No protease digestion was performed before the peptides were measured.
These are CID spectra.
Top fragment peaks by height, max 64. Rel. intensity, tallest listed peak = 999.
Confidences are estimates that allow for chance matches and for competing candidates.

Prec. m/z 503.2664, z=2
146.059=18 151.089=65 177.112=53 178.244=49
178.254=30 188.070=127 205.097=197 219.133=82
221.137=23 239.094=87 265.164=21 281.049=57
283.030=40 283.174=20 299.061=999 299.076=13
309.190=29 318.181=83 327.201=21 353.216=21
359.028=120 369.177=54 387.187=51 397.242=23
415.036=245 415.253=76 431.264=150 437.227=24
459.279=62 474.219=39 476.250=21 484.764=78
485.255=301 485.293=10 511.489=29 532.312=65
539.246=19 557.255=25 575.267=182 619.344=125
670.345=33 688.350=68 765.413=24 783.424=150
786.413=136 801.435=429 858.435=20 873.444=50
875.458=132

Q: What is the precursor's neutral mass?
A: From (m/z − 1.00728) × 2 we get 1004.518 Da.

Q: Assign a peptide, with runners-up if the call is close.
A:
  AESVSTLIW | 99%

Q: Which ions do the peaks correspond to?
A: 205.097 -> y_1, 318.181 -> y_2, 431.264 -> y_3, 532.312 -> y_4, 619.344 -> y_5, 387.187 -> b_4, 474.219 -> b_5, 575.267 -> b_6, 688.350 -> b_7, 801.435 -> b_8, 369.177 -> b_4-H2O, 557.255 -> b_6-H2O, 670.345 -> b_7-H2O, 783.424 -> b_8-H2O, 415.253 -> int STLI